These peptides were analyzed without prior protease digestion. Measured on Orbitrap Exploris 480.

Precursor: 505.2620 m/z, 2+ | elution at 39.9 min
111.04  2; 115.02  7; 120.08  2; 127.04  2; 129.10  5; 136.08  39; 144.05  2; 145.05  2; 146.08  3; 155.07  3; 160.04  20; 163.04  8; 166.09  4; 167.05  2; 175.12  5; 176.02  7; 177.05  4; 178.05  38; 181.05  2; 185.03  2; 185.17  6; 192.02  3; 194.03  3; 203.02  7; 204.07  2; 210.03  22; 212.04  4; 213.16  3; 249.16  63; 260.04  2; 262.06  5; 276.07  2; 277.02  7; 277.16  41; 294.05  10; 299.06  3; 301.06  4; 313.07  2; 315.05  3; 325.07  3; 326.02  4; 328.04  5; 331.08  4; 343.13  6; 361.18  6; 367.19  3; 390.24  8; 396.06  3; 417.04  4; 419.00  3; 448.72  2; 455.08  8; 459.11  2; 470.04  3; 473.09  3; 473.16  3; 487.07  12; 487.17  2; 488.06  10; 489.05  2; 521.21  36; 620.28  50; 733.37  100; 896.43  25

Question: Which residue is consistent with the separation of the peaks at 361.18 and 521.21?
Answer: It works out to 160.03, which fits cysteine (C) with carbamidomethylation (residue mass 160.03).

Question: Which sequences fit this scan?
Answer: LYLVC[Carbamidomethyl]GER - 99%

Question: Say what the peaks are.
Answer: 175.12: y1, 361.18: y3, 521.21: y4, 620.28: y5, 733.37: y6, 367.19: y6²⁺, 896.43: y7, 448.72: y7²⁺, 277.16: b2, 390.24: b3, 249.16: a2, 185.17: internal LV-CO, 213.16: internal LV, 136.08: Imm-Y

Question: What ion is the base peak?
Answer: mz=733.37; ion=y6; description=the last 6 residues (LVCGER), charge 1+

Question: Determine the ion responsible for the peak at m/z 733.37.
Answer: At m/z 733.37: y6, corresponding to the last 6 residues (LVCGER), charge 1+.

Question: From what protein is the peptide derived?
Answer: Insulin, isoform 2 (INS-IGF2, F8WCM5), residues 39 to 46 (not unique: other genes encoding it, 1).

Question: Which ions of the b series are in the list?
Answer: b2 and b3.